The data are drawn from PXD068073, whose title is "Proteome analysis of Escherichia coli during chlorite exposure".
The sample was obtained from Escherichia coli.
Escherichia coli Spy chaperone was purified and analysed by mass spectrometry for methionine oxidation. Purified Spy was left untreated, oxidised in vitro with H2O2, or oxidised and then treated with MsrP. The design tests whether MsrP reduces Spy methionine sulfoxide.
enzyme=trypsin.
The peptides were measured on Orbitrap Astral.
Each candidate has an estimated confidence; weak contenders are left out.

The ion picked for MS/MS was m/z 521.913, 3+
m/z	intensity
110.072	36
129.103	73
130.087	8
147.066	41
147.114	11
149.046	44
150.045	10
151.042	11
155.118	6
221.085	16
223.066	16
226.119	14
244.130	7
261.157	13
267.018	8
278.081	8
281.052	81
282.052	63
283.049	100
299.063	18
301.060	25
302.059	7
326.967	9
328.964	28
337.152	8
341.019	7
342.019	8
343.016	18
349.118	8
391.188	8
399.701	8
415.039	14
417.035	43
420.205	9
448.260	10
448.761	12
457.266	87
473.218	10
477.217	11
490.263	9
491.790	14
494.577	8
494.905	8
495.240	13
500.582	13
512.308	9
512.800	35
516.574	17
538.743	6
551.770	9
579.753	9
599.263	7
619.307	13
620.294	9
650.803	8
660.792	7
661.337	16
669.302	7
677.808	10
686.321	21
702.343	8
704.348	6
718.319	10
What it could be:
* KANM[Dioxidation]LAHM[Oxidation]ETQNK | 40%
Measured neutral mass: 1562.717 Da
Ion assignments: 129.10 is y1-H2O; 110.07 is H immonium; 686.32 is y12-CH4SO++; 661.34 is b6; 500.58 is parent-CH4SO+++; 619.31 is y5; 261.16 is y2; 477.22 is b4; 147.11 is y1; 473.22 is b8++; 718.32 is y12++; 579.75 is b10-NH3++; 490.26 is y4; 391.19 is b7-NH3++; 702.34 is y6-CH4SO; 130.09 is y1-NH3; 399.70 is b7++; 244.13 is y2-NH3